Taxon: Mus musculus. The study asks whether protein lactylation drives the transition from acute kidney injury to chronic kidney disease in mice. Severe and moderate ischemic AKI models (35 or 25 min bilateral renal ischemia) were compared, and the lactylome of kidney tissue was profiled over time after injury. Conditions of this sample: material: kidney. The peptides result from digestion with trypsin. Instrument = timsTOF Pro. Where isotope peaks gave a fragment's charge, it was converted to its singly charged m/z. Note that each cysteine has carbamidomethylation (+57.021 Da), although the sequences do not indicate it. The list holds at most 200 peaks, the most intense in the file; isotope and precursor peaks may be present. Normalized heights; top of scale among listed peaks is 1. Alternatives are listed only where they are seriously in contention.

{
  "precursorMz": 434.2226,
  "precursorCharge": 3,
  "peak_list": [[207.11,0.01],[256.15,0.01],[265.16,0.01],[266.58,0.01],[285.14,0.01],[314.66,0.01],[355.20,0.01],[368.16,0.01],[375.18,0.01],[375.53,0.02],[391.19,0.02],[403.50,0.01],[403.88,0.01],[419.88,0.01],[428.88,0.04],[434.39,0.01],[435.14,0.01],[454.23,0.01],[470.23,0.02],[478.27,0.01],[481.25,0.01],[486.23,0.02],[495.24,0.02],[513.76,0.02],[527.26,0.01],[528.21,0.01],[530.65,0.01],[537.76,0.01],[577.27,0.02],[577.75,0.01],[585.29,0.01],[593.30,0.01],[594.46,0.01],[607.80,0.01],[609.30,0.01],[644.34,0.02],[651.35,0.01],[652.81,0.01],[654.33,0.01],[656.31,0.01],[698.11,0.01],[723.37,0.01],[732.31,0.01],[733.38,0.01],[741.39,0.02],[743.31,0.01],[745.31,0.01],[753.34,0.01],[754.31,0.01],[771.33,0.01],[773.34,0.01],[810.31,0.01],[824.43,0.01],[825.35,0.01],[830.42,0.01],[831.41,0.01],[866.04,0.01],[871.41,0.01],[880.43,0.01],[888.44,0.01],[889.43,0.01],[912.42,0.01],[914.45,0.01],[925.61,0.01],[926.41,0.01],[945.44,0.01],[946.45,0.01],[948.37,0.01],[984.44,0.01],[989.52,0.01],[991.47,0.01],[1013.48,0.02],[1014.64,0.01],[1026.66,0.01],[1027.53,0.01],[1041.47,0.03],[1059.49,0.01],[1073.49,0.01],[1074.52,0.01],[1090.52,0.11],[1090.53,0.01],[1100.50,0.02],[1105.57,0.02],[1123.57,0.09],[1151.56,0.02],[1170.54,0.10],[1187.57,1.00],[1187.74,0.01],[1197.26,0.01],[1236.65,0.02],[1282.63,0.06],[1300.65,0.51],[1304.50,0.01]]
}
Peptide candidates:
1) LPTTM(ox)K(hib)NHEK (prob. 25%)
2) LPTTM(ox)KNHEK(hib) (prob. 5%)
The peaks do not settle the modification site.
Precursor neutral mass: 1299.646 Da
Peak labels, assuming the first:
  207.11 y3++
  486.23 y7-H2O++
  495.24 y7++
  527.26 y4
  585.29 y9-H2O++
  723.37 y5-H2O
  741.39 y5
  824.43 y6-CH4SO
  871.41 b7-NH3
  888.44 b7
  1073.49 y8-NH3
  1090.52 y8
  1123.57 y9-CH4SO
  1170.54 y9-NH3
  1187.57 y9
  1300.65 parent